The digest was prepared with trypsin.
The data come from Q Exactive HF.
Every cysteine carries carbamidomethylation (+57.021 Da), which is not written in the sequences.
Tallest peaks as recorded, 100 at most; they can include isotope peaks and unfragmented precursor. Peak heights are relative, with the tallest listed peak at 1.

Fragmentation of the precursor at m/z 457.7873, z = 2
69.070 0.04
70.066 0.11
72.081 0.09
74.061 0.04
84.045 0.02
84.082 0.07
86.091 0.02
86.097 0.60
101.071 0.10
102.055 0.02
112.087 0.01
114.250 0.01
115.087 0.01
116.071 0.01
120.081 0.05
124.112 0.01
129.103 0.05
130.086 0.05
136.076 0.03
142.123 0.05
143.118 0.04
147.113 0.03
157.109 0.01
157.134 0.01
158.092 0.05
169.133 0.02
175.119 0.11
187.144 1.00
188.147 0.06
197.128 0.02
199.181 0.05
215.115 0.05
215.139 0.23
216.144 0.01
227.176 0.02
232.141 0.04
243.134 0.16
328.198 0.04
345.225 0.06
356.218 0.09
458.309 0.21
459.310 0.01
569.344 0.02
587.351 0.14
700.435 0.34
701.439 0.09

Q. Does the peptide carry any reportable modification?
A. Nope.

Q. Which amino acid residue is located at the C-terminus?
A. Arginine [R].

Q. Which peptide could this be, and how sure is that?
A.
#1 TILEIIGR, firm

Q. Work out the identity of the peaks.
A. 74.061: a1, 84.045: imm E-H2O, 86.097: imm L/I, 102.055: imm E, 112.087: imm R-NH3, 157.109: y1-H2O, 158.092: y1-NH3, 175.119: y1, 187.144: a2, 188.147: a2 13C, 197.128: b2-H2O, 199.181: int. IL-CO, 215.115: y2-NH3, 215.139: b2, 216.144: b2 13C, 227.176: int. IL, 232.141: y2, 243.134: int. LE, 328.198: y3-NH3, 345.225: y3, 356.218: int. ILE, 569.344: y5-H2O, 587.351: y5, 700.435: y6, 701.439: y6 13C

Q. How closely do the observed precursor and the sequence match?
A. With a calculated m/z of 457.7871, the error comes to +0.4 ppm.

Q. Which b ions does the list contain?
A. b2.

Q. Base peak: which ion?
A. Assignment for m/z 187.144: a2, i.e. the first 2 residues (TI), charge 1+, minus CO.